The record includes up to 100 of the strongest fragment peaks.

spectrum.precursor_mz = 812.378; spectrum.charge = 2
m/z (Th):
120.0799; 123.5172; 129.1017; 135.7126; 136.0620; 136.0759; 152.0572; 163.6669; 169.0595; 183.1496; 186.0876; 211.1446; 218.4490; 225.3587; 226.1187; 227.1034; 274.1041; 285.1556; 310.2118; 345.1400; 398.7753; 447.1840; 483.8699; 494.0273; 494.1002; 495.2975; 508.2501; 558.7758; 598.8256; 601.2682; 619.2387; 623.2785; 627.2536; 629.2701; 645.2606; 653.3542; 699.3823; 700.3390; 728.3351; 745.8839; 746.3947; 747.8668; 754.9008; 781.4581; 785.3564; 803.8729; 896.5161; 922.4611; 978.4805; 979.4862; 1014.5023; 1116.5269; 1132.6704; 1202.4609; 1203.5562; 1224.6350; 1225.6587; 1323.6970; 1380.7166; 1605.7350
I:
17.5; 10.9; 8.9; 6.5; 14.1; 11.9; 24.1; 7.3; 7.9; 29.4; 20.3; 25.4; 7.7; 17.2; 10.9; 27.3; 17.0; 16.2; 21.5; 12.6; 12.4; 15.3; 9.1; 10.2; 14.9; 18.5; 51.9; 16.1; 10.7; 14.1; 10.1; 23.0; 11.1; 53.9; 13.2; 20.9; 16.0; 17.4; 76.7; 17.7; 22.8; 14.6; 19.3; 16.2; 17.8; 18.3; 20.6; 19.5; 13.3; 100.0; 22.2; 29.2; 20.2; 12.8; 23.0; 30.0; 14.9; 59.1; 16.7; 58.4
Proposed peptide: EGSFSHGSVIDGRFE (secure, 99%)
Mods: none
Calculated monoisotopic mass: 1622.7325 Da
Bonds covered: 7 of 14
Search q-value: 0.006
Protein match: Disintegrin and metalloproteinase domain-containing protein 10 (ADAM10, O14672)
Location: 111-125
Order not fixed by the main ion series: E1-S3, S8-I10, G12-E15
Fragment ions: 120.08: imm(F), 169.06: b2-H2O, 274.10: b3, 508.25: y4, 558.78: y10++, 623.28: y5, 627.25: b6-H2O, 645.26: b6, 803.87: prec-NH3++, 922.46: y8, 979.49: y9, 1116.53: y10, 1203.56: y11

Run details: The sample was prepared from Homo sapiens. Experimental condition: strain: C1R.B*35:01; material: B-lymphoblastoid cells; genotype: transfected with HLA-B*35:01; treatment: uninfected; extract: HLA class I peptides immunopurified with W6/32 antibody; fraction: pool 7. Digestion enzyme: none used. Spectrometer: Q Exactive.